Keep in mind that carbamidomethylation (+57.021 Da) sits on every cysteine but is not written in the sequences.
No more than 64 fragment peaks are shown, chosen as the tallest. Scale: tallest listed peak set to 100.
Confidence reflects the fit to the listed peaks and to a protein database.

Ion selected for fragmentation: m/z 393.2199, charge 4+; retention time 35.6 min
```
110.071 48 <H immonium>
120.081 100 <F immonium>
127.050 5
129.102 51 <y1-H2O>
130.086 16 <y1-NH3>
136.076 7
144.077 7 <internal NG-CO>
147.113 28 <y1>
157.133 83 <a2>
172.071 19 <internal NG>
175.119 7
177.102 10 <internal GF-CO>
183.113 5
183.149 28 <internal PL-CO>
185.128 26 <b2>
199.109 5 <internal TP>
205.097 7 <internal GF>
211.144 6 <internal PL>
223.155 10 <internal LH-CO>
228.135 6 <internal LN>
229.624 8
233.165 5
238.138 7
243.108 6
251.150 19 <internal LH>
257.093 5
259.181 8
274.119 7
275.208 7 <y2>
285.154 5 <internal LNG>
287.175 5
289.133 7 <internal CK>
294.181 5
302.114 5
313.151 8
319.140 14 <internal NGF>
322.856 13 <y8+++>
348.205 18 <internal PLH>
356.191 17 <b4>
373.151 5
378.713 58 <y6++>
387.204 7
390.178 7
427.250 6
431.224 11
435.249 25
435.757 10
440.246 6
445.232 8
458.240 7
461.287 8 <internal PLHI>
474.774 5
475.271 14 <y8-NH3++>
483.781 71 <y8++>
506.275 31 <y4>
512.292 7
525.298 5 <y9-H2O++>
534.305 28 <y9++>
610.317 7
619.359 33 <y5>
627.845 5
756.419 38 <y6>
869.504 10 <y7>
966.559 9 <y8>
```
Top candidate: ALNGFTPLHIACKK [high, 99%]
Mods: only the fixed ones | Calculated mass: 1568.8497 Da | Precursor mass error: +0.5 ppm | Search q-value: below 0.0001 | Order taken from the database: A1-L2, N3-G4, A11-C12

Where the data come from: Organisms in this study: Homo sapiens and Mus musculus. The sample: strain: C57BL/6; material: cerebellum; genotype: Sacs knockout; extract: whole tissue lysate (8 M urea); method: Orbitrap Exploris 480. Peptides were generated by digestion with trypsin. The data were collected using HCD fragmentation.